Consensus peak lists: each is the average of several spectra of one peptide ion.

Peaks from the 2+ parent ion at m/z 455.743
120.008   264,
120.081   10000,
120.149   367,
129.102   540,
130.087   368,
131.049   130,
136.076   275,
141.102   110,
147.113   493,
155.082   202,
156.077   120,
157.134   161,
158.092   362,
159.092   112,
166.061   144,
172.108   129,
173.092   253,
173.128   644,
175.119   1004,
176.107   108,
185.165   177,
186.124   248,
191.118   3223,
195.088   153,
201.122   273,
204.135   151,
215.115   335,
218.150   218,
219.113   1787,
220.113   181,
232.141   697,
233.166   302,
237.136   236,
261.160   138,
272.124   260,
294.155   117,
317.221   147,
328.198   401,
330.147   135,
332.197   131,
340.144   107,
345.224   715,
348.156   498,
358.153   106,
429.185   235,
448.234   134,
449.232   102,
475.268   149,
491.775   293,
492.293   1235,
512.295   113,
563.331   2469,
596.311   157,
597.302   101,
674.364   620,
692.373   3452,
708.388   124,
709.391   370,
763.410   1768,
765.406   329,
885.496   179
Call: FAEAFLGR
Confidence: 0.99
Monoisotopic mass: 909.4709 Da
Explained intensity: 78%
Bond coverage: 7 of 7
Order taken from the database: none
Identified fragments:
mz,ion
175.119,y1
232.141,y2
345.224,y3
492.293,y4
563.331,y5
692.373,y6
763.410,y7
219.113,b2
348.156,b3
158.092,y1-NH3
215.115,y2-NH3
328.198,y3-NH3
475.268,y4-NH3
674.364,y6-H2O
330.147,b3-H2O
191.118,a2
233.166,int FL-CO
261.160,int FL
272.124,int AEA
332.197,int AFL
120.081,imm(F)
220.113,b2+i

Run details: Source organism: Escherichia coli. Fragment ions were generated by HCD.